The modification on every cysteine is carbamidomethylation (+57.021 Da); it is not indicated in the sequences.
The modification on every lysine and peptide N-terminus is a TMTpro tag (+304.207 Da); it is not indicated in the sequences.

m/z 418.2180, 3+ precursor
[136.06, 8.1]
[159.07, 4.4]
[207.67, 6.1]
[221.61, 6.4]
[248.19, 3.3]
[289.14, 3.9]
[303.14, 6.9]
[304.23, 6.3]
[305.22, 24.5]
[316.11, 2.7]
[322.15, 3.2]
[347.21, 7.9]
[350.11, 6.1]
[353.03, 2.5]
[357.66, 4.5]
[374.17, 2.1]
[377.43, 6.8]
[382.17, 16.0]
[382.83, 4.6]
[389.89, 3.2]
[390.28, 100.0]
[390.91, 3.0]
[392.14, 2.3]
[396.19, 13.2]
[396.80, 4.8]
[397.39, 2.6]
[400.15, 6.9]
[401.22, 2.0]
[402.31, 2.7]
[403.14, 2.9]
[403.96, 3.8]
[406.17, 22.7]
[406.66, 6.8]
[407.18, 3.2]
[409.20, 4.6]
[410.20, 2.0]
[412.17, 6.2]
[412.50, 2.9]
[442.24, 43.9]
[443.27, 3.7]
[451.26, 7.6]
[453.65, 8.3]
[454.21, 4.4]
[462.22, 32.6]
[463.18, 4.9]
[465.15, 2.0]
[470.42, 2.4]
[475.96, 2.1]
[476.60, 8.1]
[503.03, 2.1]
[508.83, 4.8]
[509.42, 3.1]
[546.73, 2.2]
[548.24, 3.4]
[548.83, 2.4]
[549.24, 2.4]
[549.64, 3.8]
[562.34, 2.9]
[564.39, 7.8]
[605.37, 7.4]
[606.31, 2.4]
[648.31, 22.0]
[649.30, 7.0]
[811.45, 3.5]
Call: HYWDATR
How sure: good, 85%
Not ruled out: none found
Modified residues: only the fixed ones; Calculated mass: 1251.6321 Da; Bonds covered: 4 of 6; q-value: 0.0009; Neutral mass: 1251.632 Da
Annotation:
136.06 → immonium Y
159.07 → immonium W
347.21 → y3
396.19 → b3++
406.17 → y6++
442.24 → b1
443.27 → b1 13C
453.65 → b4++
462.22 → y4
463.18 → y4 13C
605.37 → b2
606.31 → b2 13C
648.31 → y5
649.30 → y5 13C
811.45 → y6

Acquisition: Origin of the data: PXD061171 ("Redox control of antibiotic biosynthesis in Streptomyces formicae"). Source organism: Streptomyces formicae. Conditions of this sample: material: whole-cell biomass; medium: SFM agar; time: 5 days growth. Digestion enzyme: trypsin. Setup: Orbitrap Eclipse, CID. Fragment tolerance: 0.5 m/z.